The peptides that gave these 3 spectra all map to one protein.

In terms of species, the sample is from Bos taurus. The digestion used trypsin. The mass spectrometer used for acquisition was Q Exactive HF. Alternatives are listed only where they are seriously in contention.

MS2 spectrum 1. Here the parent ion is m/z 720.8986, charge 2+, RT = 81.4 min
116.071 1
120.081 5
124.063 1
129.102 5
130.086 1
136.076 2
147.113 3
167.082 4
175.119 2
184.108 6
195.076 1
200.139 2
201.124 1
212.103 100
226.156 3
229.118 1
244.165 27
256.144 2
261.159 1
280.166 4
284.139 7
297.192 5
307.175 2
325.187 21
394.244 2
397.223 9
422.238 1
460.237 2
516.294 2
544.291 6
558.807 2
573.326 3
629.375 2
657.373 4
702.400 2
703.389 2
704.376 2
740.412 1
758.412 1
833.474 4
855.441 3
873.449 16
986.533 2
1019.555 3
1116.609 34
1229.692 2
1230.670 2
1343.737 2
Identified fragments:
  147.113 y1
  244.165 y2
  460.237 y4
  573.326 y5
  833.474 y7
  1019.555 y8
  1116.609 y9
  558.807 y9(2+)
  1229.692 y10
  1343.737 y11
  212.103 b2
  325.187 b3
  422.238 b4
  129.102 y1-H2O
  130.086 y1-NH3
  226.156 y2-H2O
  195.076 b2-NH3
  307.175 b3-H2O
  703.389 b6-H2O
  704.376 b6-NH3
  184.108 a2
  297.192 a3
  394.244 a4
  256.144 int. PW-CO
  261.159 int. LF
  284.139 int. PW
  397.223 int. IPW
  544.291 int. PWLF
  657.373 int. PWLFL
  120.081 imm(F)
Proposed sequence: PNIPWLFLTDPK
Confidence: almost certain, 99%
Alternatives: none

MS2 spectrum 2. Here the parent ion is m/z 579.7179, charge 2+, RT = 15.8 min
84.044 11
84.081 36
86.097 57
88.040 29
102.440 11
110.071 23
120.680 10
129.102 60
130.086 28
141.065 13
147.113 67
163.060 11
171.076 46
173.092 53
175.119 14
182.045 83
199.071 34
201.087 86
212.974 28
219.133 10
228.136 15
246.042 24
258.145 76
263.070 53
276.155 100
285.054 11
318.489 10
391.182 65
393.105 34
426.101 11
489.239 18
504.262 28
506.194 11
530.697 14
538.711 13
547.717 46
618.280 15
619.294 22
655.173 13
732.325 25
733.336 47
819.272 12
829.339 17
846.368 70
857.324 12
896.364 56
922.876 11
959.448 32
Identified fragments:
  147.113 y1
  276.155 y2
  391.182 y3
  504.262 y4
  619.294 y5
  733.336 y6
  896.364 y7
  263.070 b2
  426.101 b3
  655.173 b5
  129.102 y1-H2O
  130.086 y1-NH3
  258.145 y2-H2O
  199.071 b2-CH4SO
  88.040 a1
  547.717 precursor-CH4SO(2+)
  393.105 int. M(diox)ND
  506.194 int. M(diox)NDI
  84.044 imm(E-H2O)
  84.081 imm(K-NH3)
  86.097 imm(L/I)
Proposed sequence: DM(ox)M(diox)NDIDEK
Confidence: highly likely, 90%
Alternatives: none

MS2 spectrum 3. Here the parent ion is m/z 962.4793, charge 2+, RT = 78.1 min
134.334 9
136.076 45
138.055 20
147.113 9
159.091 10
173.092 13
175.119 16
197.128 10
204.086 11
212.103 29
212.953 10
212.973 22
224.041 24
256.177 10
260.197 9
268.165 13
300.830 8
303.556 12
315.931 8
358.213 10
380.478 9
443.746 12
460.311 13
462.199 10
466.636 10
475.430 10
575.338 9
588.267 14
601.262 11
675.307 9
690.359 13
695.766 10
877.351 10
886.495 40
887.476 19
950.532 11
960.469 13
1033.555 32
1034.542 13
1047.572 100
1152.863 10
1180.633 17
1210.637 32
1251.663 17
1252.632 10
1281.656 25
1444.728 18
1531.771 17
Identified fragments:
  147.113 y1
  260.197 y2
  460.311 y4
  575.338 y5
  690.359 y6
  950.532 y8
  1047.572 y9
  1210.637 y10
  1281.656 y11
  1444.728 y12
  1531.771 y13
  173.092 b2
  212.103 b3-H2O
  462.199 b5-H2O
  358.213 int. PFL
  588.267 int. PFLDD
  136.076 imm(Y)
Proposed sequence: ATGYSYAYPFLDDSIIK
Confidence: highly likely, 90%
Alternatives: none

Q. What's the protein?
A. Flavin-containing monooxygenase 3 (FMO3, Q8HYJ9).

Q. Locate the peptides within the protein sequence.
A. ATGYSYAYPFLDDSIIK (328-344), DMMNDIDEK (404-412), PNIPWLFLTDPK (445-456).

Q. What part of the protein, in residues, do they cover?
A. 7% of the sequence (38 out of 532 residues).